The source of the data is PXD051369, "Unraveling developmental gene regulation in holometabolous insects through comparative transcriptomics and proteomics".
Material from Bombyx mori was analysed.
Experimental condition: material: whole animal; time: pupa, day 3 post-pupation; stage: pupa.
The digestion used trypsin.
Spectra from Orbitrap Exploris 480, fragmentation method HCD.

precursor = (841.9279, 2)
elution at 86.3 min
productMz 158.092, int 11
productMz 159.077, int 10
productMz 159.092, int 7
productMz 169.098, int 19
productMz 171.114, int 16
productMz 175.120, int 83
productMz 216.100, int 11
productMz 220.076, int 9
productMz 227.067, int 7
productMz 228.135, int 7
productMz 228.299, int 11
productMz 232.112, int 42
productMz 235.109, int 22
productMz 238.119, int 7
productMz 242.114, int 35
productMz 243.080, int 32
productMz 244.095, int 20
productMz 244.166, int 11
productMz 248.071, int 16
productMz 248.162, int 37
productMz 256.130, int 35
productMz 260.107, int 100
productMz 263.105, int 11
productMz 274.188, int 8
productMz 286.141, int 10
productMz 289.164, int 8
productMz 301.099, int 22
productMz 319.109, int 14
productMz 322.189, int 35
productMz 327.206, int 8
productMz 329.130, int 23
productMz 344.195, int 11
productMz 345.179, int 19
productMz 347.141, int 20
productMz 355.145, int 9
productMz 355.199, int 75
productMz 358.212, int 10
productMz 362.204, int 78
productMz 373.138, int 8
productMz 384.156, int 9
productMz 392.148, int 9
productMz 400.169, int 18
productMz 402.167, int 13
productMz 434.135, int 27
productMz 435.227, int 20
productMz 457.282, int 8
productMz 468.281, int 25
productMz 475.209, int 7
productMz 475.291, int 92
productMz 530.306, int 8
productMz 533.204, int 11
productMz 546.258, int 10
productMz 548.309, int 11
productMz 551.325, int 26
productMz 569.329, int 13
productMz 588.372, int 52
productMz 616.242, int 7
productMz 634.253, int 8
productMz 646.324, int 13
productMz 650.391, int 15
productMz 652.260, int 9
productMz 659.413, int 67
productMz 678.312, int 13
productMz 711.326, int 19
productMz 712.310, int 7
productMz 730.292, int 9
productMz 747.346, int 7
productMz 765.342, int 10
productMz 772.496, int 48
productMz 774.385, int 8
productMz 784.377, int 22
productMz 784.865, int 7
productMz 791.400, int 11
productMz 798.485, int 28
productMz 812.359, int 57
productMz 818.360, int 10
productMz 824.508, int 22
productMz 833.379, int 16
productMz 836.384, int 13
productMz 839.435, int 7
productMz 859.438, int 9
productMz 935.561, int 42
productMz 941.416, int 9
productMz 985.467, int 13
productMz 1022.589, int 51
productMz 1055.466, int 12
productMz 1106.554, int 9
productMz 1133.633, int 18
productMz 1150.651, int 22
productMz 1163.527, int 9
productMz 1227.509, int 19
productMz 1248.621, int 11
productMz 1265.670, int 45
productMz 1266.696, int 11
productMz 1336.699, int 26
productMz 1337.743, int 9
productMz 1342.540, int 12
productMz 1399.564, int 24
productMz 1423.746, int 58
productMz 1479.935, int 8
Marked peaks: 159.077 SA internal; 216.100 QS internal; 220.076 C(cam)S-CO internal; 228.135 IN internal; 232.112 a2; 244.095 DQ internal; 248.071 C(cam)S internal; 248.162 y2; 260.107 b2; 301.099 C(cam)SA-H2O internal; 319.109 C(cam)SA internal; 329.130 b3-H2O; 344.195 y3-H2O; 345.179 y3-NH3; 347.141 b3; 362.204 y3; 400.169 b4-H2O; 434.135 C(cam)SAD internal; 435.227 SYLA internal; 457.282 y4-H2O; 468.281 y8++; 475.291 y4; 533.204 b5; 588.372 y5; 659.413 y6; 730.292 b7-H2O; 772.496 y7; 935.561 y8; 1022.589 y9; 1133.633 y10-NH3; 1150.651 y10; 1265.670 y11; 1336.699 y12; 1423.746 y13
Best match: VC(cam)SADQSYLAIINTK
Confidence: 99%
Chemical formula: C72H119N19O25S; Monoisotopic mass: 1681.8345 Da; Mass error: +4.0 ppm; Backbone bonds with an ion: 12 of 14; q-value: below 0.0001; Protein: Multi-binding protein (BmMBP, Q0KKW8); Location: 201-215; Protein's organism: Bombyx mori; Order not fixed by the main ion series: V1-C2, T14-K15